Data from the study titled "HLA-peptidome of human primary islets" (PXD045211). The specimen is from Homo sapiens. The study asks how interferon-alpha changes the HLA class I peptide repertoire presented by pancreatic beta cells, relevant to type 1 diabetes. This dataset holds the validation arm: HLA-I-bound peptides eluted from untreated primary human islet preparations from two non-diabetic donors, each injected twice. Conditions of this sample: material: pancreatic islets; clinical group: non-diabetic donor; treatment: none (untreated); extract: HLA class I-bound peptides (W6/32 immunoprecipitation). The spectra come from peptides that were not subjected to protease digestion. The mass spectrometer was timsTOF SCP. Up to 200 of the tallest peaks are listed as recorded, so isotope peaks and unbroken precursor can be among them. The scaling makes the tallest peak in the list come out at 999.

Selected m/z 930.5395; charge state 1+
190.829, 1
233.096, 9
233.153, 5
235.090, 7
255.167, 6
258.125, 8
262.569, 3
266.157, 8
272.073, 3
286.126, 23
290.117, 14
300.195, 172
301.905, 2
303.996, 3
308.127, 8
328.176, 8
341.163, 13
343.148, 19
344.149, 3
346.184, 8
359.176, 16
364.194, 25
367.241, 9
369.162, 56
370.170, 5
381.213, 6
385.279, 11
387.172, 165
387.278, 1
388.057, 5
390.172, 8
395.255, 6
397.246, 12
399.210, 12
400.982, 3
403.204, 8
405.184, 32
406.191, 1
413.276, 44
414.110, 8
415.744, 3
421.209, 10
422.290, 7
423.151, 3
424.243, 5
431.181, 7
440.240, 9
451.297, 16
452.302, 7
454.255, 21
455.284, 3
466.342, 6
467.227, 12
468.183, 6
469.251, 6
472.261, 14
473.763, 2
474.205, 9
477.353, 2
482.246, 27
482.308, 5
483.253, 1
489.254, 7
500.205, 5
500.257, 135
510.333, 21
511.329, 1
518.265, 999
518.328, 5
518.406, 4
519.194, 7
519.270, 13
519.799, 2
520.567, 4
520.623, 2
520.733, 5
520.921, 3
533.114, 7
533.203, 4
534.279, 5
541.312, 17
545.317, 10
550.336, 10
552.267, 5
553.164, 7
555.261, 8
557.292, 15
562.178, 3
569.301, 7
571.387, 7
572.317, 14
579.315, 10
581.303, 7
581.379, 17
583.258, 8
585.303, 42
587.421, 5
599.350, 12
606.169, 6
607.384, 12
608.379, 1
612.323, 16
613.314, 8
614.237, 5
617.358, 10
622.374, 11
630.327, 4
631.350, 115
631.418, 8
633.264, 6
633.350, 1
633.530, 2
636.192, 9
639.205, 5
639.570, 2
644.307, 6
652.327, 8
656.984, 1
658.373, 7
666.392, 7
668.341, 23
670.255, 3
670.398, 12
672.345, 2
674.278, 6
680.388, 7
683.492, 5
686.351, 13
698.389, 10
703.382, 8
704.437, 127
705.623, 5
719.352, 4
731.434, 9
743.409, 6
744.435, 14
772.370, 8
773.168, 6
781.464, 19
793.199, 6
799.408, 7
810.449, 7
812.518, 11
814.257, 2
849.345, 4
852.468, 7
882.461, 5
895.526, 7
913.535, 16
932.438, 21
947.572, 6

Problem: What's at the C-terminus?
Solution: Leucine or isoleucine, L/I.

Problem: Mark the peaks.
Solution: y2 = 233.153, y3 = 364.194, y4 = 421.209, y5 = 518.265, y6 = 631.350, y7 = 744.435, b3 = 300.195, b4 = 413.276, b5 = 510.333, b7 = 698.389, y3-H2O = 346.184, y4-H2O = 403.204, y5-H2O = 500.257, b4-H2O = 395.255, b7-H2O = 680.388, a4 = 385.279, a7 = 670.398, p-NH3 = 913.535, int. MT = 233.096, int. PGM = 286.126, int. GMT = 290.117, int. PGMT = 387.172, int. IPGM = 399.210, b5+i = 511.329

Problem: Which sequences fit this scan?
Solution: SVIIPGMTL
Confidence: confident

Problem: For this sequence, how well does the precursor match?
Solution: Since the calculated m/z is 930.5329, the error works out to +7.1 ppm.

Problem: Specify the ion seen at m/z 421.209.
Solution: The identity of the m/z 421.209 peak is y4: the last 4 residues (GMTL), charge 1+.

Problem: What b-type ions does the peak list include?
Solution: b3, b4, b5 and b7.

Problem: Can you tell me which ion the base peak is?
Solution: Peak at m/z 518.265, assigned y5: the last 5 residues (PGMTL), charge 1+.